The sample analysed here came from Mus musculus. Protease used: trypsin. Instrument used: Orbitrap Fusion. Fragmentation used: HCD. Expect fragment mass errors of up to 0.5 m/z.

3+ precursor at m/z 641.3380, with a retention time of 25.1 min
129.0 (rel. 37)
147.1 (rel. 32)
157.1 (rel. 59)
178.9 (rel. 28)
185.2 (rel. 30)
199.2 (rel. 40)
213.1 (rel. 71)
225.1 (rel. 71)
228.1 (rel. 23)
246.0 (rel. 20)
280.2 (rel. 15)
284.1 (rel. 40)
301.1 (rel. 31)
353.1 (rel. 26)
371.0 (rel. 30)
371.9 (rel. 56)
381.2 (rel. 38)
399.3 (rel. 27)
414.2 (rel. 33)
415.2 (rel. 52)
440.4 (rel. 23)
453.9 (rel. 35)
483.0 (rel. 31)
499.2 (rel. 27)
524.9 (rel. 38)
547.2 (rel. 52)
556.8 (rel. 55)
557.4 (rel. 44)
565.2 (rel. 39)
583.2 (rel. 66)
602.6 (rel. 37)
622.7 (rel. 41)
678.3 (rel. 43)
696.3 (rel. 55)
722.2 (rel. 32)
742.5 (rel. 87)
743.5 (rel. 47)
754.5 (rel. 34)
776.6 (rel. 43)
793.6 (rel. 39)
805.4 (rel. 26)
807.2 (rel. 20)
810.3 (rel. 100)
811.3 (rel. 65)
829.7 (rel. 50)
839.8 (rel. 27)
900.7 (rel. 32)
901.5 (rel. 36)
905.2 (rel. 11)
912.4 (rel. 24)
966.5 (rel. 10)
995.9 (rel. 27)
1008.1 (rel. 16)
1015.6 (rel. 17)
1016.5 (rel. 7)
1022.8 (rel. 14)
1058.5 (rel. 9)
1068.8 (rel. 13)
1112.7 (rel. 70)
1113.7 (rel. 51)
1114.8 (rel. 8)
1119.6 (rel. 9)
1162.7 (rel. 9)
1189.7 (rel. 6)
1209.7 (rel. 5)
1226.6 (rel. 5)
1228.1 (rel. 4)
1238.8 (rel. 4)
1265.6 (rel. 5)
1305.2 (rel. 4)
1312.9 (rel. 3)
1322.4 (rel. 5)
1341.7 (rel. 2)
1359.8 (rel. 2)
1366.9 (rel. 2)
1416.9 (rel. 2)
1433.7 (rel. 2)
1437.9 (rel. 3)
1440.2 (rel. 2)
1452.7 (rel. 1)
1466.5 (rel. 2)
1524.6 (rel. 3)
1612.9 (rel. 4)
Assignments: 810.3: b8 | 742.5: y7 | 225.1: b2 | 1112.7: y11 | 583.2: b6 | 811.3: b8 isotope | 157.1: b3^2+ | 371.9: y11^3+ or y7^2+ | 556.8: y11^2+ | 696.3: b7 | 415.2: y8^2+ | 547.2: b11^2+ | 1113.7: y11 isotope | 743.5: y7 isotope | 678.3: b7-18 | 284.1: a3 | 129.0: y1-18 | 147.1: y1 | 301.1: y9^3+ | 399.3: b4 | 228.1: y2-18 | 246.0: y2 | 1015.6: y10 | 1016.5: y10 isotope | 1226.6: y12 | 1209.7: y12-17
First choice: SHSSPSLNPDASPVTAKVK
Certainty: 99%
Modified residues: none; Theoretical neutral mass: 1920.9905 Da; Bond coverage: 12 of 18; Protein: PH and SEC7 domain-containing protein 3 (Psd3, Q2PFD7); Position in protein: 998-1016; Order not fixed by the main ion series: S1-H2, P5-S6, P13-K17